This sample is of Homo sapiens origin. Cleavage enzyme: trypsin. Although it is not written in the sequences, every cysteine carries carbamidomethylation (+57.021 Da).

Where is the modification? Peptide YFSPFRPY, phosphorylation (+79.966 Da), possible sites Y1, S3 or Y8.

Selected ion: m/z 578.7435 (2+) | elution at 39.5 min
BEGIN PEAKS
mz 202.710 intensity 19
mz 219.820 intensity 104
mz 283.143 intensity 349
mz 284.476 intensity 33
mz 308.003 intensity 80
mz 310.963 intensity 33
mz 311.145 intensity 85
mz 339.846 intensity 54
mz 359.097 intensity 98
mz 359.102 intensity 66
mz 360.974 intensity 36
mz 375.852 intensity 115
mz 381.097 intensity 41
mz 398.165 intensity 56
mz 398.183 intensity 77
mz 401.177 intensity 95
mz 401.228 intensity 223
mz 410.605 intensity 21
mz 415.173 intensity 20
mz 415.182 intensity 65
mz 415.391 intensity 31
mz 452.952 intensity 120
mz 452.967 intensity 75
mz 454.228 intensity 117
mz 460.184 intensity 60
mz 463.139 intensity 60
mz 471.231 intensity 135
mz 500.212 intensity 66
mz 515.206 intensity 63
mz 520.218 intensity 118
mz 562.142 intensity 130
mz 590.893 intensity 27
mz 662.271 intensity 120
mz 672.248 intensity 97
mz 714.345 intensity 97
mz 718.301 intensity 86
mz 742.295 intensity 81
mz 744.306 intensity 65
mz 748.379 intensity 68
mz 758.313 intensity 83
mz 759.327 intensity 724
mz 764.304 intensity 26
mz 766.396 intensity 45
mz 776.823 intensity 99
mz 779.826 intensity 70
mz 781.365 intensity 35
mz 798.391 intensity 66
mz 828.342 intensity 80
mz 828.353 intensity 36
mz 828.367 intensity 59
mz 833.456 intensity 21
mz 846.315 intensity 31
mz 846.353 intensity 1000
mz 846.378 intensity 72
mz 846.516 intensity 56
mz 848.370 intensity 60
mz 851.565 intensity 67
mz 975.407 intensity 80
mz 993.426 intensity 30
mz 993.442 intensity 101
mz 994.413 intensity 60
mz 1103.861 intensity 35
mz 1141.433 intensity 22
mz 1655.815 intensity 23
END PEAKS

The peptide is YFSPFRPY[+79.9663]; the site is Y8. With the modification on Y8 there is a fit to y2+ at 359.102, y4+ at 662.271 and y5+ at 759.327; with it on S3 there is not. y4+ at 662.271, y5+ at 759.327 and y6+ at 846.353 can be matched with the modification on Y8, but not with it on Y1.

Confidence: 0.99
Annotation: 846.35 is y6+, 759.33 is y5+, 283.14 is a2+, 401.23 is int(PFR), 662.27 is y4+, 742.30 is y5-NH3+, 975.41 is y7-H2O+, 828.34 is y6-H2O+, 359.10 is y2+, 798.39 is b6+, 515.21 is y3+, 398.17 is b3+, 781.37 is b6-NH3+, 993.43 is y7+, 415.17 is y6-NH3++